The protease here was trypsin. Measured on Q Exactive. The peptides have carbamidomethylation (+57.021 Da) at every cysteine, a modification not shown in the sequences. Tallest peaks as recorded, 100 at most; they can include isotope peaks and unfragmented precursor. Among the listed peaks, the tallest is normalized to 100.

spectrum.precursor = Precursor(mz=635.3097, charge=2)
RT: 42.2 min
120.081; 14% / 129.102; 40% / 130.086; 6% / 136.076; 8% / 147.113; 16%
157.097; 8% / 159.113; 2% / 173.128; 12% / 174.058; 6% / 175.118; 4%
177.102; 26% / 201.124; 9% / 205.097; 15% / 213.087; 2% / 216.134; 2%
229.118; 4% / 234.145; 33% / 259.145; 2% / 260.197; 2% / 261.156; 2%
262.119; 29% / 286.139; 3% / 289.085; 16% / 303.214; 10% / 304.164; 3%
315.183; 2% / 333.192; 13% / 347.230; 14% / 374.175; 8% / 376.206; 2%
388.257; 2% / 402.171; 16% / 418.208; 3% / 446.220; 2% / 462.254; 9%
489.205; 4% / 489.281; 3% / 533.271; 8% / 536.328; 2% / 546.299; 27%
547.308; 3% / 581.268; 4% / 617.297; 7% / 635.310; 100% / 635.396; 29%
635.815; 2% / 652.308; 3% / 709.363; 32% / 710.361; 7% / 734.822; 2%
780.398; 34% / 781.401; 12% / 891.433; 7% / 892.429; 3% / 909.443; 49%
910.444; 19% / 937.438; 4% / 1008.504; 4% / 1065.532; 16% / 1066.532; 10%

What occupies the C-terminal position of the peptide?
The residue is lysine (K).

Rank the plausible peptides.
GFGVEAYGADRK
Chance of being right: 90%

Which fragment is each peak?
y8 = 909.443, y1-H2O = 129.102, y7 = 780.398, y6 = 709.363, b3 = 262.119, y5 = 546.299, a2 = 177.102, y8 isotope = 910.444, y1 = 147.113, y10 = 1065.532, b2 = 205.097, imm. F = 120.081, y7 isotope = 781.401, y2 = 303.214, y10 isotope = 1066.532, internal VE-CO = 201.124, internal GV = 157.097, y10^2+ = 533.271, imm. Y = 136.076, y8-H2O = 891.433, y6 isotope = 710.361, y1-NH3 = 130.086, internal VE = 229.118, y9 = 1008.504, internal FGV = 304.164, y4 = 489.281, internal GVE = 286.139, y8-H2O isotope = 892.429, y8-H2O^2+ = 446.220

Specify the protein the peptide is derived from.
Pyruvate dehydrogenase E1 component subunit alpha (LOC543639, A0A3Q7GC36), residues 373 to 384 (other genes whose proteins hold it: 1).

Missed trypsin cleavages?
Number missed: 1, directly after R11.

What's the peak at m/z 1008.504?
Ion: y9. m/z: 1008.504. Corresponds to the last 9 residues (VEAYGADRK), charge 1+.